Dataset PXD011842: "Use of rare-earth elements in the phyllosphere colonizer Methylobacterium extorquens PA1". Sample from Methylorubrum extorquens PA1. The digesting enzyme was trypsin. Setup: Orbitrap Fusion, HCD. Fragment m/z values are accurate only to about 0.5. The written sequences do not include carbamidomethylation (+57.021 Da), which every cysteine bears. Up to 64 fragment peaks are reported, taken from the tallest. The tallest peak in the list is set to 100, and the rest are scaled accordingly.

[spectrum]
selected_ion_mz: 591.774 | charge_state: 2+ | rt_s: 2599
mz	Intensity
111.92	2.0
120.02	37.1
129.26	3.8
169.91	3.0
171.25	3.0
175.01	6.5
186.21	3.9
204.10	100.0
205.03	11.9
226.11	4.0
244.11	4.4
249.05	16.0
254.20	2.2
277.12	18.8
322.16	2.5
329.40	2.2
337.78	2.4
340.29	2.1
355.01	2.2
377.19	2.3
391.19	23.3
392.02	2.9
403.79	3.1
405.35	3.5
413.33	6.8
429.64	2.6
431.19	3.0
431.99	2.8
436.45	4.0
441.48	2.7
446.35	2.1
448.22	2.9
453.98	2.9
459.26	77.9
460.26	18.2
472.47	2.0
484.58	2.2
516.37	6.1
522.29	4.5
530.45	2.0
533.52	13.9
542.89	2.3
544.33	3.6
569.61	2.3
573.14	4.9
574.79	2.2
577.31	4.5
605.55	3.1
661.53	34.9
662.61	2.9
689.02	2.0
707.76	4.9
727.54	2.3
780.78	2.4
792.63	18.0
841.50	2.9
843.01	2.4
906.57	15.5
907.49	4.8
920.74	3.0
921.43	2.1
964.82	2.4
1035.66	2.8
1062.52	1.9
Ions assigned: 249.05 -> a2+; 277.12 -> b2+; 391.19 -> b3+; 392.02 -> b3+ isotope; 405.35 -> y3+; 516.37 -> y4-NH3+; 522.29 -> b4+; 533.52 -> y4+; 661.53 -> y6+; 662.61 -> y6+ isotope; 792.63 -> y7+; 906.57 -> y8+; 907.49 -> y8+ isotope; 1035.66 -> y9+
Peptide call: FENMGAQMVR - high, 99%
Mods: none
Elemental formula: C49H79N15O15S2
Share of listed intensity explained: 31%
Neutral mass: 1181.533 Da
Residues the ladder does not order: G5-A6, M8-R10